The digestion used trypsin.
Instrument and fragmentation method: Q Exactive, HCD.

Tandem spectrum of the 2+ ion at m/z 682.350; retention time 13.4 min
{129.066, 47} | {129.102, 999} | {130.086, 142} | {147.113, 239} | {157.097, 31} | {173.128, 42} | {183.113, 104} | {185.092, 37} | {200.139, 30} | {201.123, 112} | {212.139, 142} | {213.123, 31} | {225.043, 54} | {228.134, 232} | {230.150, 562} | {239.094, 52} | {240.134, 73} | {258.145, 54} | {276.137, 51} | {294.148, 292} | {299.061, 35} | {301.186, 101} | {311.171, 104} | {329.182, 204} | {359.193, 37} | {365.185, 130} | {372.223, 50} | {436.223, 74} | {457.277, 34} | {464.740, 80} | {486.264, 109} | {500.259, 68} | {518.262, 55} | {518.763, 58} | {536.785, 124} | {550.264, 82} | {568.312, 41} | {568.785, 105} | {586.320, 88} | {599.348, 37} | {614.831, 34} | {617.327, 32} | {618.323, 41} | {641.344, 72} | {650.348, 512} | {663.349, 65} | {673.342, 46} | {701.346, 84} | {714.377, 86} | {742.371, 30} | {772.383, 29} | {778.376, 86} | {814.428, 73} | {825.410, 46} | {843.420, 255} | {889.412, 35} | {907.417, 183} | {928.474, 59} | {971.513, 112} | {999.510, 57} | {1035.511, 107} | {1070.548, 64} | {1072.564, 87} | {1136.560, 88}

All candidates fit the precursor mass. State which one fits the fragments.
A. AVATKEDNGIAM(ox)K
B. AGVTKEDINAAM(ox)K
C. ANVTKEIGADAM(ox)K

AGVTKEDINAAM(ox)K, listed as B.

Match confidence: firm
Interpreted peaks:
129.07,b2
129.10,y1-H2O
130.09,y1-NH3
147.11,y1
157.10,int. GV
173.13,int. VT-CO
183.11,int. VT-H2O
200.14,a3
201.12,int. VT
228.13,b3
230.15,y2-CH4SO
240.13,int. KE-H2O
258.15,int. KE
276.14,y2-H2O
294.15,y2
301.19,a4
311.17,b4-H2O
329.18,b4
359.19,int. TKE
365.19,y3
372.22,y4-CH4SO
436.22,y4
457.28,b5
464.74,b9^2
486.26,y5-CH4SO
500.26,b10^2
518.26,y9^2
518.76,y9^2 M+1
536.79,y10-CH4SO^2
550.26,y5
568.31,b6-H2O
568.79,y10^2
586.32,b6
599.35,y6-CH4SO
618.32,y11^2
650.35,precursor-CH4SO^2
663.35,y6
673.34,precursor-H2O^2
701.35,b7
714.38,y7-CH4SO
778.38,y7
814.43,b8
843.42,y8-CH4SO
889.41,y8-H2O
907.42,y8
928.47,b9
971.51,a10
999.51,b10
1035.51,y9
1070.55,b11
1072.56,y10-CH4SO
1136.56,y10